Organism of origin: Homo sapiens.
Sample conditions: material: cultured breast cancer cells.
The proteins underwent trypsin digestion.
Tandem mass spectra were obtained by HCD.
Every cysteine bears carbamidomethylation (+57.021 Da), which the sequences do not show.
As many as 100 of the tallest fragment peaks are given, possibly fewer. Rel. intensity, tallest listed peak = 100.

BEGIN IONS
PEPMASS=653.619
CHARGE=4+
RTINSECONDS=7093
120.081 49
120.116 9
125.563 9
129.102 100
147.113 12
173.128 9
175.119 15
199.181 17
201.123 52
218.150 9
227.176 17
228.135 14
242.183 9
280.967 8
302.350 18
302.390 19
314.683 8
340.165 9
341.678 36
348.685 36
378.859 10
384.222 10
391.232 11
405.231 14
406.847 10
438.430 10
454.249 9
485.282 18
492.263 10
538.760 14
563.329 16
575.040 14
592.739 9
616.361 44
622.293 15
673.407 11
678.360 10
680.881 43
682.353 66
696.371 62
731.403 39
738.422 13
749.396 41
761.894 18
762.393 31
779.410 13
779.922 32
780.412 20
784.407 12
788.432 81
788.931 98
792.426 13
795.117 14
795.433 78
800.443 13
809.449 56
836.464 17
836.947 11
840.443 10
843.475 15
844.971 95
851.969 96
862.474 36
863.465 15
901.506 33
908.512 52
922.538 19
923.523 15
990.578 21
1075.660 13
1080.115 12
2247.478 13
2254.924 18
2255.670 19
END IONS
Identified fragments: 120.081 -> Imm-F, 175.119 -> y1, 199.181 -> int LL-CO, 201.123 -> a2, 227.176 -> int LL, 228.135 -> int NL, 348.685 -> b6^2+, 405.231 -> b7^2+, 454.249 -> y13^3+, 563.329 -> y5, 616.361 -> y12^2+, 678.360 -> y6, 680.881 -> y13^2+, 696.371 -> b6, 731.403 -> y14^2+, 749.396 -> y7, 779.410 -> y15-H2O^2+, 779.922 -> y15-NH3^2+, 788.432 -> y15^2+, 788.931 -> y15^2+ M+1, 792.426 -> b7-NH3, 809.449 -> b7, 836.464 -> y16-NH3^2+, 844.971 -> y16^2+, 862.474 -> y8, 901.506 -> y17^2+, 922.538 -> b8, 990.578 -> y9
Best candidate: DLKPQNLLINTEGAIKLADFGLAR via the M+1 peak - strong
Formula: C117H196N32O35
Calculated mass: 2609.4541 Da
Backbone bonds with an ion: 13 of 23
Species: Homo sapiens